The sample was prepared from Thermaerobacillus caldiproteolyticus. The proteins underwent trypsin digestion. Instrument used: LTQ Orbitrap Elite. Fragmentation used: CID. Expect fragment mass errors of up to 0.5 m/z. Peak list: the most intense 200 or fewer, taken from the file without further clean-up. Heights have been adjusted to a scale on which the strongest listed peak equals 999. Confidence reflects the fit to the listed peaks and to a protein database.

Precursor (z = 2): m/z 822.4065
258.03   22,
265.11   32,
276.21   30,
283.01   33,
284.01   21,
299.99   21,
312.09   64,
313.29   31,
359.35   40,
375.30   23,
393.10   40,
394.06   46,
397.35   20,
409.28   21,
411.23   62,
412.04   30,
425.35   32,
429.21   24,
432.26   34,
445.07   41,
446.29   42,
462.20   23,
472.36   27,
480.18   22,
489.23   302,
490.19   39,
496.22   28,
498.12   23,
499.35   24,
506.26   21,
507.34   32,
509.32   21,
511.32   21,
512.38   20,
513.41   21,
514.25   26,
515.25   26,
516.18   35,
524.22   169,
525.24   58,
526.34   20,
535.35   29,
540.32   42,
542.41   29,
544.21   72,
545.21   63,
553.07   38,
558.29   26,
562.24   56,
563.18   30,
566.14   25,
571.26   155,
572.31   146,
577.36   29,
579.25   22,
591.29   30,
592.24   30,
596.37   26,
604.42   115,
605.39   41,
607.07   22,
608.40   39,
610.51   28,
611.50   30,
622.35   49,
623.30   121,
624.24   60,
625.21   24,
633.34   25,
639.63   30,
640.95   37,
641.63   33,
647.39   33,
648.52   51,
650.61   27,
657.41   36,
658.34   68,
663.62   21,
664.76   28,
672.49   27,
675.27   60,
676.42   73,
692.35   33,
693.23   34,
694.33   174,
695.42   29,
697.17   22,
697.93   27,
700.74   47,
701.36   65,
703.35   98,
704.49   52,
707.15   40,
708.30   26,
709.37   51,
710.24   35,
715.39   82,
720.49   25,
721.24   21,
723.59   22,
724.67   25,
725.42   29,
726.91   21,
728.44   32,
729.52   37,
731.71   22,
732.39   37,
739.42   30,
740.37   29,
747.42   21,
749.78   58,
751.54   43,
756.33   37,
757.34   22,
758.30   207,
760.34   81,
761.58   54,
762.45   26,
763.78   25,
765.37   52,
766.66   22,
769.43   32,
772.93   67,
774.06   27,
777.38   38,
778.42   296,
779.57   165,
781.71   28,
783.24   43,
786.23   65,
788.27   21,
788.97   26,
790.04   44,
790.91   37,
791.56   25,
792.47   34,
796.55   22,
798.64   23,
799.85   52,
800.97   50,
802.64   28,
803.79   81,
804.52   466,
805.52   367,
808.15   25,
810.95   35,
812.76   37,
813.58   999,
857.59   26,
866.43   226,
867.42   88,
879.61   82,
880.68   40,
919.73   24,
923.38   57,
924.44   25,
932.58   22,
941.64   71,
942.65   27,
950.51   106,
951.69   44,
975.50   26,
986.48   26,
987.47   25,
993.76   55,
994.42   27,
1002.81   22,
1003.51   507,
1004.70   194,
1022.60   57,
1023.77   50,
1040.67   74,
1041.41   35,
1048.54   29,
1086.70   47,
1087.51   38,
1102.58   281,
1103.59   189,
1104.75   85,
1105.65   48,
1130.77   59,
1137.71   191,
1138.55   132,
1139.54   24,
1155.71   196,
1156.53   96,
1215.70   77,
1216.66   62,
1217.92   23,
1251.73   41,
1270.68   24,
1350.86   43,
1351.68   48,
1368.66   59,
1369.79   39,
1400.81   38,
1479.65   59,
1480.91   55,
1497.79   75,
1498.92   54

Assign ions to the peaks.
y2+ +EK 276.21
y3+ +V 375.30
y4+ +N 489.23
y5+ +D 604.42
y6+ +V 703.35
y7+ +Y 866.43
y8+ +H 1003.51
y9+ +V 1102.58
y10+ +I 1215.70
y12+ +GQ 1400.81
y13++ +N 758.30
b4+ 429.21
b7+ +IVH 778.42
b10+ +YVD 1155.71
b12+ +NV 1368.66
b4-H2O+ 411.23
b5-H2O+ 524.22
b6-H2O+ 623.30
b7-H2O+ 760.34
b12-NH3+ 1351.68
a5+ 514.25
precursor-H2O++ 813.58
y4+ isotope 490.19
y5+ isotope 605.39
y6+ isotope 704.49
b7+ isotope 779.57
y7+ isotope 867.42
y8+ isotope 1004.70
y9+ isotope 1103.59
b10+ isotope 1156.53
y10+ isotope 1216.66
b12+ isotope 1369.79

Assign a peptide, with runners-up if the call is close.
ENGQIVHYVDNVEK
P(correct): 0.99

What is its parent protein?
Alanyl-tRNA synthetase/misacylated tRNA(Ala) deacylase (HNR31_002375, A0A7V9Z7P2), residues 63 to 76.

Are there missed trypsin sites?
No missed cleavages.